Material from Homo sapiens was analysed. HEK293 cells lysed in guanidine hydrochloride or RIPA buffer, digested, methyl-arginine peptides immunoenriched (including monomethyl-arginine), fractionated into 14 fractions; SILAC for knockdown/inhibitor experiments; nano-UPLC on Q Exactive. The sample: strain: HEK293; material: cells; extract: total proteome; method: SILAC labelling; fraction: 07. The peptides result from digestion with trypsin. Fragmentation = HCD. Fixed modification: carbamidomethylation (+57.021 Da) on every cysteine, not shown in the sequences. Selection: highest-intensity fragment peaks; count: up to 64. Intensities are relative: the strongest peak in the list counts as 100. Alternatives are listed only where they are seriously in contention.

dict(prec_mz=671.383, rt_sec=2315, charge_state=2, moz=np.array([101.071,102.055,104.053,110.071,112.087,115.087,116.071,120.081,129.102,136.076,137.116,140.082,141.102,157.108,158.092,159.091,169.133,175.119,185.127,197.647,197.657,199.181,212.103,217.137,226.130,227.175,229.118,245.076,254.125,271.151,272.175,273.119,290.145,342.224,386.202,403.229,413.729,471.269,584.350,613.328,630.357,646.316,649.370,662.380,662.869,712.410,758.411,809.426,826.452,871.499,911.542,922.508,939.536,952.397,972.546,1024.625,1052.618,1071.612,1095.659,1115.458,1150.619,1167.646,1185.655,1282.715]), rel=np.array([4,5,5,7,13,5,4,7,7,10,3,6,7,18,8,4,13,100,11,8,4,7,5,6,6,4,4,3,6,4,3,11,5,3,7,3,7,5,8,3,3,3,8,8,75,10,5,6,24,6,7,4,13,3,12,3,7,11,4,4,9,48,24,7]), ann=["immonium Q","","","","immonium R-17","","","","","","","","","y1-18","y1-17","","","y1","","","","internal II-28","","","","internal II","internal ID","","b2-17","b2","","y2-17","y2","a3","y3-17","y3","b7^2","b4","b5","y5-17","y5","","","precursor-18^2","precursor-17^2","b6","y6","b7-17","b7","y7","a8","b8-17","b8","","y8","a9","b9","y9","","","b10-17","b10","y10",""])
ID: RNVTLQNIIDR (0.99)
PTMs: none; Formula: C56H100N20O18; Theoretical neutral mass: 1340.7524 Da; Explained intensity: 76%; Bonds covered: 10 of 10; Order taken from the database: none